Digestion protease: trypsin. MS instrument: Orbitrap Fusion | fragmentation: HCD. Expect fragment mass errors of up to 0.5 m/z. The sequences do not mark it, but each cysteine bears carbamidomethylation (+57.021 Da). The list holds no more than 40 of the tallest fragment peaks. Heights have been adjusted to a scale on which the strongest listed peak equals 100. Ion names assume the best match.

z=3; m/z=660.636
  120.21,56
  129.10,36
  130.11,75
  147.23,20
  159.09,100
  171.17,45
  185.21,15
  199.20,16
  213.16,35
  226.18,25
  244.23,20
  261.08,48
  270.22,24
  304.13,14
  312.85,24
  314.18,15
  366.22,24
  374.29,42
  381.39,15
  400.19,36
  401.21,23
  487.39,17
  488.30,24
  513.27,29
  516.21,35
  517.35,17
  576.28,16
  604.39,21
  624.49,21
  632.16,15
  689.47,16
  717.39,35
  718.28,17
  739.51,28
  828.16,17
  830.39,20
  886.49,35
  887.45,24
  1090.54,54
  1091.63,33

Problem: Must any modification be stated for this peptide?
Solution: Modifications to report: none.

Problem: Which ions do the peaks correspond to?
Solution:
mz,ion
120.21,Imm-F
129.10,y1-18
147.23,y1
159.09,Imm-W
171.17,a2
199.20,b2
244.23,y4(2+) or y2-17
261.08,y2
312.85,y5(2+)
314.18,b3
374.29,y3
487.39,y4
624.49,y5
739.51,y6
886.49,y7
887.45,y7 isotope
1090.54,y9
1091.63,y9 isotope

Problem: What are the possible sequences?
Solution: TPDGMDSWGFFDHLLNK
Assignment confidence: firm

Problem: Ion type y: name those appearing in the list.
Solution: y1, y2, y3, y4, y5, y6, y7 and y9.

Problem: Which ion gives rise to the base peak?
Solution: m/z 159.09 is due to Imm-W, that is, the immonium ion of tryptophan.

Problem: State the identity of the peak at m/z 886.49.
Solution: The peak at m/z 886.49 is y7: the last 7 residues (FDHLLNK), charge 1+.